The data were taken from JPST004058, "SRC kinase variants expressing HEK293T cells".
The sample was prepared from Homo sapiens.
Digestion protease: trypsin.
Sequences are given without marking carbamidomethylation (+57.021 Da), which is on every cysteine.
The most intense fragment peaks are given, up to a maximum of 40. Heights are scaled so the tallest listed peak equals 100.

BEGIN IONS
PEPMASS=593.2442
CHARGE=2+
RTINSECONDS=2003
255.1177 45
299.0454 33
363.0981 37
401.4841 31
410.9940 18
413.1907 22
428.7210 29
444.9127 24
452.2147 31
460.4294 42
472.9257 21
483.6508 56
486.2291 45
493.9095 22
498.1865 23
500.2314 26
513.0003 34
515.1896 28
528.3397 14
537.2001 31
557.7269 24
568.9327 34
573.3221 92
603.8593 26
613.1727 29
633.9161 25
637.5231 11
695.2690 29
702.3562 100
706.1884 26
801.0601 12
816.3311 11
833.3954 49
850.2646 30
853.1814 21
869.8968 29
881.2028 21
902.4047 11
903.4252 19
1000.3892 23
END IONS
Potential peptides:
1) ANS[Phospho]MEGLMPR | very high
Calculated monoisotopic mass: 1184.4719 Da
Intensity explained: 30%
Cleavages seen: 5 of 9
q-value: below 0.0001
Neutral mass: 1184.474 Da
Order taken from the database: G6-R10
Fragment annotation:
- b5-H3PO4, 515.1896
- y9²⁺, 557.7269
- y5, 573.3221
- b5, 613.1727
- y6, 702.3562
- b8-H3PO4, 816.3311
- y7, 833.3954
- y8-H3PO4, 902.4047
- y8, 1000.3892